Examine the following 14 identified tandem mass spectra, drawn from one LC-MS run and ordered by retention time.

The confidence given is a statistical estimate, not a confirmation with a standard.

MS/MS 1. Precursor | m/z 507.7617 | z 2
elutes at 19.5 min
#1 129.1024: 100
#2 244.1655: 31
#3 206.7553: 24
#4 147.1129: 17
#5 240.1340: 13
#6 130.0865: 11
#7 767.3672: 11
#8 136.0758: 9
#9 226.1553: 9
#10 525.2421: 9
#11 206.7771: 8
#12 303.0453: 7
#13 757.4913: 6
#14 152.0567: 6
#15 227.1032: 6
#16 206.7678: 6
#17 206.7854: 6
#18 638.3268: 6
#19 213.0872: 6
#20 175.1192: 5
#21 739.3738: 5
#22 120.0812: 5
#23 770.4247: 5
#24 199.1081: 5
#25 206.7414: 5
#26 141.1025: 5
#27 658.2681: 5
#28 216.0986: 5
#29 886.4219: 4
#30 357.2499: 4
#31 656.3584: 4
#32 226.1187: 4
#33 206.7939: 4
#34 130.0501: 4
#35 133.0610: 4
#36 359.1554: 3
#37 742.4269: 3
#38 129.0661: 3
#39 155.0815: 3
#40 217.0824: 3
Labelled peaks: 147.1129 y1+ +K; 244.1655 y2+ +P; 357.2499 y3+ +L; 656.3584 y6+ +SPD; 886.4219 y8+ +DD; 359.1554 b3+ +KDD; 658.2681 b6+ +SPD; 129.1024 y1-H2O+; 130.0865 y1-NH3+; 226.1553 y2-H2O+; 226.1187 b2-H2O+; 227.1032 b2-NH3+
Candidate: KDDSPDLPK
Reliability: confident
Modifications: none; Chemical formula: C43H71N11O17; Calculated monoisotopic mass: 1013.5029 Da

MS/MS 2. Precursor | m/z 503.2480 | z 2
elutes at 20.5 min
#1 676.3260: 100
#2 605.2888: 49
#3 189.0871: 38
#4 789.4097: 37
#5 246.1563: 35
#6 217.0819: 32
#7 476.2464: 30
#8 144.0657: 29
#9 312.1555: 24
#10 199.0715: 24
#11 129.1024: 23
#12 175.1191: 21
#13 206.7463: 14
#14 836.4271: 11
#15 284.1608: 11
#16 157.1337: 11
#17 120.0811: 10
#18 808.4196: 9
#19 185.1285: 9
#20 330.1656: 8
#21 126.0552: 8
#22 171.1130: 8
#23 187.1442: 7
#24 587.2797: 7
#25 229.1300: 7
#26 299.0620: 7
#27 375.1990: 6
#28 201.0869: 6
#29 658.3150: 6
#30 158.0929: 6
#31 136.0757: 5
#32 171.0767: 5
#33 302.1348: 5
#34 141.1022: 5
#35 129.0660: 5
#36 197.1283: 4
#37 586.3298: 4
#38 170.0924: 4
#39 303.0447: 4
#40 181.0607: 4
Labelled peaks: 175.1191 y1+ +R; 246.1563 y2+ +A; 375.1990 y3+ +E; 476.2464 y4+ +T; 605.2888 y5+ +E; 676.3260 y6+ +A; 789.4097 y7+ +L; 217.0819 b2+ +DT; 330.1656 b3+ +L; 158.0929 y1-NH3+; 229.1300 y2-NH3+; 587.2797 y5-H2O+; 658.3150 y6-H2O+; 199.0715 b2-H2O+; 312.1555 b3-H2O+; 189.0871 a2+; 157.1337 internal LA-CO; 185.1285 internal LA; 201.0869 internal AE; 302.1348 internal AET
Candidate: DTLAETEAR
Reliability: confident
Modifications: none; Chemical formula: C40H68N12O18; Calculated monoisotopic mass: 1004.4775 Da

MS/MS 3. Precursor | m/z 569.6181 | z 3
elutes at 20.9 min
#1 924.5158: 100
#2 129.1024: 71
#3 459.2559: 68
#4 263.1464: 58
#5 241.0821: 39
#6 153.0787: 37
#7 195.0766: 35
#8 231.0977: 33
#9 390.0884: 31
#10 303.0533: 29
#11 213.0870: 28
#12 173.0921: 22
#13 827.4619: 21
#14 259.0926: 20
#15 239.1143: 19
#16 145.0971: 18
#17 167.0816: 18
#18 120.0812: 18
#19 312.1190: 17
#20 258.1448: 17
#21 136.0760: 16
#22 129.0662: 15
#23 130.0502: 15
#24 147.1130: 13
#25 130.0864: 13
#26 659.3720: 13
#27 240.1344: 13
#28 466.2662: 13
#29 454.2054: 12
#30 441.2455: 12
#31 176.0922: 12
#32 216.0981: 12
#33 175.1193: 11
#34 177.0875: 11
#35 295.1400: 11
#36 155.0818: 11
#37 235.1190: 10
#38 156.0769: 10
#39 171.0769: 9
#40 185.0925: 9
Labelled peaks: 147.1130 y1+ +K; 459.2559 y4+ +PSQ; 659.3720 y6+ +SL; 827.4619 y8+ +PA; 924.5158 y9+ +P; 259.0926 b2+ +EE; 129.1024 y1-H2O+; 130.0864 y1-NH3+; 258.1448 y2-NH3+; 173.0921 y3-NH3++; 441.2455 y4-H2O+; 241.0821 b2-H2O+; 312.1190 b3-H2O+; 231.0977 a2+; 167.0816 internal PS-H2O; 185.0925 internal PS; 216.0981 internal TN; 235.1190 internal HP; 239.1143 internal TH; 454.2054 internal TNTH; 466.2662 internal PPASL
Candidate: EEATNTHPPASLPSQK
Reliability: fairly confident
Modifications: none; Chemical formula: C72H115N21O27; Calculated monoisotopic mass: 1705.8271 Da

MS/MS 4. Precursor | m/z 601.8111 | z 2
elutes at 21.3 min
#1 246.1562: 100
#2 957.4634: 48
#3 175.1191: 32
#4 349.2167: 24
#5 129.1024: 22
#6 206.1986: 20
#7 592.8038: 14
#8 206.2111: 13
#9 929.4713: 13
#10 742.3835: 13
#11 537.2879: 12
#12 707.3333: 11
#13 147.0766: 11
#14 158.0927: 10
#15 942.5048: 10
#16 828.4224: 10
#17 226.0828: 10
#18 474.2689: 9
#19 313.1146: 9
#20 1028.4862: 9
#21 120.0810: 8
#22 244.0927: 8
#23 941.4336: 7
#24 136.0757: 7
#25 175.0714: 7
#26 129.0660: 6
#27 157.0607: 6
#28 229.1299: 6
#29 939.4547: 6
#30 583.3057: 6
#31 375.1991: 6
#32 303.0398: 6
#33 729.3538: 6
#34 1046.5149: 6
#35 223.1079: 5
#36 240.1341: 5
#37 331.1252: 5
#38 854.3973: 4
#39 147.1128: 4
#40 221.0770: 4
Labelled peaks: 175.1191 y1+ +R; 246.1562 y2+ +A; 375.1991 y3+ +E; 474.2689 y4+ +V; 537.2879 y9++; 244.0927 b2+ +EN; 331.1252 b3+ +S; 729.3538 b6+ +LRE; 828.4224 b7+ +V; 957.4634 b8+ +E; 158.0927 y1-NH3+; 229.1299 y2-NH3+; 742.3835 y6-NH3+; 942.5048 y8-NH3+; 226.0828 b2-H2O+; 313.1146 b3-H2O+; 939.4547 b8-H2O+; 929.4713 a8+; 592.8038 precursor-H2O++
Candidate: ENSLREVEAR
Reliability: confident
Modifications: none; Chemical formula: C48H83N17O19; Calculated monoisotopic mass: 1201.6051 Da

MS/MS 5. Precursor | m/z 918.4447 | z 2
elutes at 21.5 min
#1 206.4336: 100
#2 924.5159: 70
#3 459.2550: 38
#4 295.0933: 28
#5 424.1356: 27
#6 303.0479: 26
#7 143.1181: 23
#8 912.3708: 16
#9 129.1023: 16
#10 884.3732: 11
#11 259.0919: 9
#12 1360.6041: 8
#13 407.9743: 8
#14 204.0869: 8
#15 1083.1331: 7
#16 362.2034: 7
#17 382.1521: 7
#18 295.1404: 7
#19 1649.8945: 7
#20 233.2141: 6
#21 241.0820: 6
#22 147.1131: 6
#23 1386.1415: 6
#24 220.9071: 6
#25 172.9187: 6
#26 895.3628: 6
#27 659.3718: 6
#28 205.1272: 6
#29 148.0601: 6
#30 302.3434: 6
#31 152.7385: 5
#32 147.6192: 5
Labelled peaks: 147.1131 y1+ +K; 362.2034 y3+ +SQ; 459.2550 y4+ +P; 659.3718 y6+ +SL; 924.5159 y9+ +PPA; 259.0919 b2+ +EE; 912.3708 b8+; 129.1023 y1-H2O+; 241.0820 b2-H2O+; 1360.6041 b13-NH3+; 884.3732 a8+
Candidate: EEEATNTHPPASLPSQK
Reliability: fairly confident
Modifications: none; Chemical formula: C77H122N22O30; Calculated monoisotopic mass: 1834.8697 Da

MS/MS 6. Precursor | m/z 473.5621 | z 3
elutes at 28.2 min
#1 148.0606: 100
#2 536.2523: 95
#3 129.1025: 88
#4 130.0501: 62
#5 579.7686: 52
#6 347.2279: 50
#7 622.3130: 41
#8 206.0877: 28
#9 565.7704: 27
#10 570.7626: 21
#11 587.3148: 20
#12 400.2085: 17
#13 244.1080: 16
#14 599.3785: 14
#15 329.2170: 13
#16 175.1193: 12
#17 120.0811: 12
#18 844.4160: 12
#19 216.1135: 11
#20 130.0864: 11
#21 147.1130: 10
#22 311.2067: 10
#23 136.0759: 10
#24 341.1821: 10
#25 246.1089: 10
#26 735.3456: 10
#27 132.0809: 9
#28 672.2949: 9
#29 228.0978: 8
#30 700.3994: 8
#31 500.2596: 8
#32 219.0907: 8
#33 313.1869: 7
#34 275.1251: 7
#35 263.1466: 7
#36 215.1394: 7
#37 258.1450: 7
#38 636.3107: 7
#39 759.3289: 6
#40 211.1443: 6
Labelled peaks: 148.0606 y1+ +E; 244.1080 b2+ +GW; 400.2085 b3+ +R; 536.2523 b9++; 579.7686 b10++ +S; 636.3107 b11++ +L; 130.0501 y1-H2O+; 570.7626 b10-H2O++; 216.1135 a2+; 672.2949 internal PSSRED
Candidate: GWRPSSREDSLE
Reliability: fairly confident
Modifications: none; Chemical formula: C59H91N19O22; Calculated monoisotopic mass: 1417.6586 Da

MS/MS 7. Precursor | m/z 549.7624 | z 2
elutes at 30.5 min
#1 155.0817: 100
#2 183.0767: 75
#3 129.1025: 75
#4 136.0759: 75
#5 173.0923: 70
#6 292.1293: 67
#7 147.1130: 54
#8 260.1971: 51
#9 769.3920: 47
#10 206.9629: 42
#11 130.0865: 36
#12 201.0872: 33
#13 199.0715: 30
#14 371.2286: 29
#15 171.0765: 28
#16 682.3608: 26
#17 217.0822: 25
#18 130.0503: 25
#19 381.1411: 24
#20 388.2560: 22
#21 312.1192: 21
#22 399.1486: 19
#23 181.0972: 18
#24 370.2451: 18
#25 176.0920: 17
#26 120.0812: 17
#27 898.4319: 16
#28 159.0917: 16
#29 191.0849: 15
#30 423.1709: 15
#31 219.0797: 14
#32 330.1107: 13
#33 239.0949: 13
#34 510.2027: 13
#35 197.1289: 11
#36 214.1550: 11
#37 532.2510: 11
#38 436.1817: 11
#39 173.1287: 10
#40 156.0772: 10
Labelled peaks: 147.1130 y1+ +K; 260.1971 y2+ +I; 388.2560 y3+ +Q; 682.3608 y5+ +MY; 769.3920 y6+ +S; 898.4319 y7+ +E; 201.0872 b2+ +EA; 129.1025 y1-H2O+; 130.0865 y1-NH3+; 370.2451 y3-H2O+; 371.2286 y3-NH3+; 183.0767 b2-H2O+; 312.1192 b3-H2O+; 399.1486 b4-H2O+; 173.0923 a2+; 191.0849 internal SM-CO; 199.0715 internal ES-H2O; 217.0822 internal ES; 219.0797 internal SM; 292.1293 internal YQ; 423.1709 internal MYQ; 510.2027 internal SMYQ; 136.0759 Y immonium
Candidate: EAESMYQIK
Reliability: confident
Modifications: none; Chemical formula: C47H75N11O17S; Calculated monoisotopic mass: 1097.5063 Da

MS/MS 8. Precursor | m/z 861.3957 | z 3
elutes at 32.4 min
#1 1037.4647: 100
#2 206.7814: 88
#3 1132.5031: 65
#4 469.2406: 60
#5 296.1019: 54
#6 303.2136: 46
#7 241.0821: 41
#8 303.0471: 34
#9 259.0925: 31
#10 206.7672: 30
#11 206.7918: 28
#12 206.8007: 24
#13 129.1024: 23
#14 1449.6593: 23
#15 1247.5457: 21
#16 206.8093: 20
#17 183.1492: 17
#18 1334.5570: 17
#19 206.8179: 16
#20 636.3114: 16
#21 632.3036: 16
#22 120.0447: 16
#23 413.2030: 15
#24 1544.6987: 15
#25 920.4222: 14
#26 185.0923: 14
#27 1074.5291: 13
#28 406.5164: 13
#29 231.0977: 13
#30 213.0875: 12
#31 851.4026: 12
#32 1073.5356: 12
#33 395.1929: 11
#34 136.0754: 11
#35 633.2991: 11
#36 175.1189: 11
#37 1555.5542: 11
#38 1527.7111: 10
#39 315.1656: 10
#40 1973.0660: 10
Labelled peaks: 175.1189 y1+ +R; 303.2136 y2+ +K; 920.4222 y7+; 1132.5031 y9+ +PD; 1334.5570 y11+ +SD; 1544.6987 y13+ +PL; 636.3114 b6+; 851.4026 b8+ +SQ; 1037.4647 b10+ +AD; 1449.6593 b14+; 413.2030 internal DPLS
Candidate: SRSFSASQADPLSDPDQMNEDKR via the M+1 peak
Reliability: fairly confident
Modifications: none; Chemical formula: C104H165N33O42S; Calculated monoisotopic mass: 2580.1511 Da

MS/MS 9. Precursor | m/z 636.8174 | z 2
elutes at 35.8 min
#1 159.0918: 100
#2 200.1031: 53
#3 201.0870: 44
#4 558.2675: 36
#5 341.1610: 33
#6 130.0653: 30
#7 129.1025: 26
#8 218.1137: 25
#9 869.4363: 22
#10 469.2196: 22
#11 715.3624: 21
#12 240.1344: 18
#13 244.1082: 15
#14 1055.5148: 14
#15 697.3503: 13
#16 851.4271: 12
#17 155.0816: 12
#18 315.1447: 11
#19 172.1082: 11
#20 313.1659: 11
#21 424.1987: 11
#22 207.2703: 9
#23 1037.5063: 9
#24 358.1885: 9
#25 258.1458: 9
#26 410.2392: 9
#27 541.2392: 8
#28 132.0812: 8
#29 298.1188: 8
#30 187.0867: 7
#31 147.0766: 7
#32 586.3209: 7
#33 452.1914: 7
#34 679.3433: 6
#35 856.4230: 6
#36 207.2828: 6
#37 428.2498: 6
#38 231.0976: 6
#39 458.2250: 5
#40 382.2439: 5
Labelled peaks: 218.1137 y2+ +QA; 558.2675 y5+ +PGW; 258.1458 b2+ +EK; 428.2498 b4+ +GL; 586.3209 b6+ +SA; 715.3624 b7+ +E; 358.1885 b7++; 869.4363 b9+ +PG; 1055.5148 b10+ +W; 200.1031 y2-H2O+; 201.0870 y2-NH3+; 541.2392 y5-NH3+; 240.1344 b2-H2O+; 410.2392 b4-H2O+; 697.3503 b7-H2O+; 851.4271 b9-H2O+; 1037.5063 b10-H2O+; 155.0816 internal PG; 244.1082 internal GW; 315.1447 internal WQ; 341.1610 internal PGW; 469.2196 internal PGWQ; 159.0918 W immonium
Candidate: EKGLSAEPGWQA
Reliability: confident
Modifications: none; Chemical formula: C56H85N15O19; Calculated monoisotopic mass: 1271.6146 Da

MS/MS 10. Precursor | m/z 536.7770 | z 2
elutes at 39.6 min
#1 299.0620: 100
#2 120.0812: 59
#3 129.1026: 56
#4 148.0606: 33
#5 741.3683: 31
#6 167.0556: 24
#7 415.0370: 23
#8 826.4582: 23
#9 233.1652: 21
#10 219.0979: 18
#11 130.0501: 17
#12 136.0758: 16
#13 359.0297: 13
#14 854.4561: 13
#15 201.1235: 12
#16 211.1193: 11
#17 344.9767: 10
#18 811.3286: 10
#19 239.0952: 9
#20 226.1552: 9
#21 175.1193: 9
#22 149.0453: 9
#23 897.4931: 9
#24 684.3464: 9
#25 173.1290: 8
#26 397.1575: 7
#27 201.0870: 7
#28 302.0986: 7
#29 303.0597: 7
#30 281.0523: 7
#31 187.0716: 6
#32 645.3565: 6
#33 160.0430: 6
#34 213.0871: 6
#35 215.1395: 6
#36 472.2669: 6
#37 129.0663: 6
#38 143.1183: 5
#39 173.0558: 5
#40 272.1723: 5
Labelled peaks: 148.0606 y1+ +E; 219.0979 y2+ +A; 472.2669 b4+; 684.3464 b6+ +PD; 741.3683 b7+ +G; 854.4561 b8+ +L; 130.0501 y1-H2O+; 201.0870 y2-H2O+; 211.1193 b2-NH3+; 826.4582 a8+; 120.0812 F immonium
Candidate: ARPFPDGLAE
Reliability: confident
Modifications: none; Chemical formula: C48H73N13O15; Calculated monoisotopic mass: 1071.5349 Da

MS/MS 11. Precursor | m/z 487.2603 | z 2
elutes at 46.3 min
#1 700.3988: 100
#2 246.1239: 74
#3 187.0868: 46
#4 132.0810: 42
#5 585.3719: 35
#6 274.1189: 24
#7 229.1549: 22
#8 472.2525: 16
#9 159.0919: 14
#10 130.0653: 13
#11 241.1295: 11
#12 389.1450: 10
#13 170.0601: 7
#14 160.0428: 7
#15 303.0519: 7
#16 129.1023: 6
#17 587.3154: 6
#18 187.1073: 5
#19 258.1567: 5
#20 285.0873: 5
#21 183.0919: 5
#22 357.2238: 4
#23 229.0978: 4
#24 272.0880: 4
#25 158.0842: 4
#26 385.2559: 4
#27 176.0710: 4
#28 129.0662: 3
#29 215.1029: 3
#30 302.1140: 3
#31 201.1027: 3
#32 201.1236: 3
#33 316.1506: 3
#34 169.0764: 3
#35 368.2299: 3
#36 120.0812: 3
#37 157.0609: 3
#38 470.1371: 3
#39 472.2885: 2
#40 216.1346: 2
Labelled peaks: 229.1549 y2+ +PL; 385.2559 y3+ +R; 585.3719 y5+ +VT; 700.3988 y6+ +D; 274.1189 b2+ +SW; 389.1450 b3+ +D; 368.2299 y3-NH3+; 246.1239 a2+; 187.1073 internal DV-CO; 201.1236 internal VT; 215.1029 internal DV; 258.1567 internal TR; 302.1140 internal WD; 316.1506 internal DVT; 357.2238 internal VTR; 472.2525 internal DVTR; 159.0919 W immonium
Candidate: SWDVTRPL
Reliability: fairly confident
Modifications: none; Chemical formula: C44H68N12O13; Calculated monoisotopic mass: 972.5029 Da

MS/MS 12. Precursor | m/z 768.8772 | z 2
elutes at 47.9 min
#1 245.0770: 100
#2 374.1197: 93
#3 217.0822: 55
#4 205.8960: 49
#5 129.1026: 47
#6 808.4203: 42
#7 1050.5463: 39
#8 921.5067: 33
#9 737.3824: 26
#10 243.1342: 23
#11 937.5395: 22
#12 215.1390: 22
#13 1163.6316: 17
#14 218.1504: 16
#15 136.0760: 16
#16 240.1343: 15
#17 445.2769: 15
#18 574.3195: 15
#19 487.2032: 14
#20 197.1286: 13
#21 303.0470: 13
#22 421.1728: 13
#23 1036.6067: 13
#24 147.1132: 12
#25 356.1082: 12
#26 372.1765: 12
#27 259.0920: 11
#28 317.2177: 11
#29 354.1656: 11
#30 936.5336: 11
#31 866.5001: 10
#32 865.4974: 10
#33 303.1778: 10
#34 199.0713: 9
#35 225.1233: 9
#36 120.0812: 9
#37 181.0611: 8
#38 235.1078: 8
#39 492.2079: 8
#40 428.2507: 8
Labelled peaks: 147.1132 y1+ +K; 218.1504 y2+ +A; 317.2177 y3+ +V; 445.2769 y4+ +Q; 574.3195 y5+ +E; 737.3824 y6+ +Y; 808.4203 y7+ +A; 921.5067 y8+ +L; 1050.5463 y9+ +E; 1163.6316 y10+ +I; 245.0770 b2+ +DE; 374.1197 b3+ +E; 487.2032 b4+ +I; 129.1026 y1-H2O+; 428.2507 y4-NH3+; 356.1082 b3-H2O+; 217.0822 a2+; 215.1390 internal EI-CO; 225.1233 internal EI-H2O; 235.1078 internal AY; 243.1342 internal EI; 259.0920 internal EE; 354.1656 internal EEI-H2O; 372.1765 internal EEI; 421.1728 internal YEQ; 492.2079 internal AYEQ; 136.0760 Y immonium
Candidate: DEEIELAYEQVAK
Reliability: confident
Modifications: none; Chemical formula: C67H105N15O26; Calculated monoisotopic mass: 1535.7355 Da

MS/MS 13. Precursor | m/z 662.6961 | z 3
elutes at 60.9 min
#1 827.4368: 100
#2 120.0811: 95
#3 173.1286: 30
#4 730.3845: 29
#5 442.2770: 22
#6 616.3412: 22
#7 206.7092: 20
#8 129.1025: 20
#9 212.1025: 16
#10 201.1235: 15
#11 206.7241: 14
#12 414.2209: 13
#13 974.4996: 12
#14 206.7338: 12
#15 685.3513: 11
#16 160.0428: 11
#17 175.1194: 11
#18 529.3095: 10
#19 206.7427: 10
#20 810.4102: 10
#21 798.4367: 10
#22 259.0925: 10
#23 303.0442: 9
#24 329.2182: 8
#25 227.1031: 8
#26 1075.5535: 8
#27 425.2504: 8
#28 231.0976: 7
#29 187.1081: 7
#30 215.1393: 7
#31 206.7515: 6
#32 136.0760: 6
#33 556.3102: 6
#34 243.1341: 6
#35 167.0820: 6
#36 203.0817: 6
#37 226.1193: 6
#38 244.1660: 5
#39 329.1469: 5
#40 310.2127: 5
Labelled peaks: 175.1194 y1+ +R; 442.2770 y4+ +PGL; 529.3095 y5+ +S; 616.3412 y6+ +S; 730.3845 y7+ +N; 827.4368 y8+ +P; 414.2209 y8++; 974.4996 y9+ +F; 1075.5535 y10+ +T; 187.1081 b2+ +VS; 556.3102 b6+; 685.3513 b7+ +E; 798.4367 b8+ +L; 425.2504 y4-NH3+; 810.4102 y8-NH3+; 226.1193 b3-H2O+; 212.1025 internal PN; 215.1393 internal LT; 243.1341 internal EL; 329.1469 internal QAE; 120.0811 F immonium
Candidate: VSGIQAELLTFPNSSPGLR
Reliability: confident
Modifications: none; Chemical formula: C88H144N24O28; Calculated monoisotopic mass: 1985.0582 Da

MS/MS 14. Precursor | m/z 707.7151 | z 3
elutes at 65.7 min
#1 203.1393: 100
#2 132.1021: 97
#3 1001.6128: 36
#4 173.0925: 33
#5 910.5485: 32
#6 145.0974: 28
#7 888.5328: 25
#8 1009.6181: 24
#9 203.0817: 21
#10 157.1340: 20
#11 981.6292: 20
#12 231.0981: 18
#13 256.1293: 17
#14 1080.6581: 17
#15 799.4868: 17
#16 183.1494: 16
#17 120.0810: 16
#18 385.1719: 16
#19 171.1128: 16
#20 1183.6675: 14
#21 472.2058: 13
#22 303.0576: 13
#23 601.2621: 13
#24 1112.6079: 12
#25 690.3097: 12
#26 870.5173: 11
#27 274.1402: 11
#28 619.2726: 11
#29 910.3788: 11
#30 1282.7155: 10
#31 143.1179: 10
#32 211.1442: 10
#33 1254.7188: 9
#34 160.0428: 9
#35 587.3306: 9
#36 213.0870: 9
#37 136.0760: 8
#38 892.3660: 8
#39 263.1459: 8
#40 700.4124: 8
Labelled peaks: 132.1021 y1+ +L; 203.1393 y2+ +A; 888.5328 y8+; 1001.6128 y9+ +L; 173.0925 b2+ +TA; 274.1402 b3+ +T; 910.3788 b9+; 256.1293 b3-H2O+; 385.1719 b4-H2O+; 472.2058 b5-H2O+; 619.2726 b6-H2O+; 690.3097 b7-H2O+; 892.3660 b9-H2O+; 145.0974 a2+; 143.1179 internal VA-CO; 171.1128 internal VA; 183.1494 internal PI-CO; 211.1442 internal PI; 213.0870 internal DP; 231.0981 internal TE; 120.0810 F immonium; 136.0760 Y immonium
Candidate: TATESFASDPILYRPVAVAL
Reliability: fairly confident
Modifications: none; Chemical formula: C97H153N23O30; Calculated monoisotopic mass: 2120.1154 Da

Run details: Organism: Homo sapiens. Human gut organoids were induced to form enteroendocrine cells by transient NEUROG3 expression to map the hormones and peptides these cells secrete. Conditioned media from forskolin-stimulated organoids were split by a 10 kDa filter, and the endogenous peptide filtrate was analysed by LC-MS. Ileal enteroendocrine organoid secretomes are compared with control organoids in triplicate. Conditions of this sample: material: organoid conditioned medium; treatment: forskolin; dose: 10 µM; time: 24 h secretion after 5 days differentiation; extract: 10 kDa filtrate, endogenous peptides. Digestion was done with trypsin. Recorded with HCD fragmentation (instrument: Q Exactive HF).